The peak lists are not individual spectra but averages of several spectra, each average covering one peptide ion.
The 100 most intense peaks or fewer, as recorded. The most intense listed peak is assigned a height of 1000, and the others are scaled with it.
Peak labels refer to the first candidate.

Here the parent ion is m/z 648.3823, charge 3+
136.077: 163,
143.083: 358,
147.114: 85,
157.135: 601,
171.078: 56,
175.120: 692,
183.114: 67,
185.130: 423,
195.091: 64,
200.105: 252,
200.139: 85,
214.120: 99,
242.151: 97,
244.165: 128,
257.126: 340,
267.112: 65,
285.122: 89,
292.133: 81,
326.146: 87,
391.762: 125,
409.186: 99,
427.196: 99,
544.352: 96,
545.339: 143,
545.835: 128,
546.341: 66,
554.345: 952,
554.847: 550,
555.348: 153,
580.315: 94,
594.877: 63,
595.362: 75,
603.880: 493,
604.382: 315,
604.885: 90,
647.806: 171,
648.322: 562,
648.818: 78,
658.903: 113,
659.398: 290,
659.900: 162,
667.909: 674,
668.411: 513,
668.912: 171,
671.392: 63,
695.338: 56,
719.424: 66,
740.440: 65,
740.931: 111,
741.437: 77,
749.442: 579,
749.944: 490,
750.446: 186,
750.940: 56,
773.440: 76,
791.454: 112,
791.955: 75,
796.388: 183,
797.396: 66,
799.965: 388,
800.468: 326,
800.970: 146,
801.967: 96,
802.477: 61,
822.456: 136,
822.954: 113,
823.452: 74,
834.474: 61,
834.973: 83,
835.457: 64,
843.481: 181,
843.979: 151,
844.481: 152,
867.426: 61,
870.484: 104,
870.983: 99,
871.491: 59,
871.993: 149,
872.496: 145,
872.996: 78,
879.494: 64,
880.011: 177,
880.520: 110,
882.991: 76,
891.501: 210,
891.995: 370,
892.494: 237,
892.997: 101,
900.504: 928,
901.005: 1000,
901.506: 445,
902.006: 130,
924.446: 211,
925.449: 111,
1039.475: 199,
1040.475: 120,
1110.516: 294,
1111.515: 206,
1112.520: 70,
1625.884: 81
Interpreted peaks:
147.114 y1 +K
544.352 y5
595.362 y11++
659.398 y12++ +K
773.440 y14++ +EV
880.011 y17++ +GVG
185.130 b2 +AL
242.151 b3 +G
834.973 b17++
157.135 a2
659.900 y12++ M+1
880.520 y17++ M+1
ID: ALGVGEVKFTGQVLPTAKK
Conf.: 0.99
Formula: C89H151N23O25 | Theoretical neutral mass: 1942.1251 Da | Share of listed intensity explained: 11% | Cleavages seen: 8 of 18 | Protein match: 3-hydroxydecanoyl-[acyl-carrier-protein] dehydratase (fabA, P0A6Q3) | Location: 106-124 | Species: Escherichia coli | Residues whose order the peaks leave open: A1-L2, V4-G5, E6-V7, F9-L14, P15-A17

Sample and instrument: The analysed material came from Escherichia coli. Ions fragmented via HCD.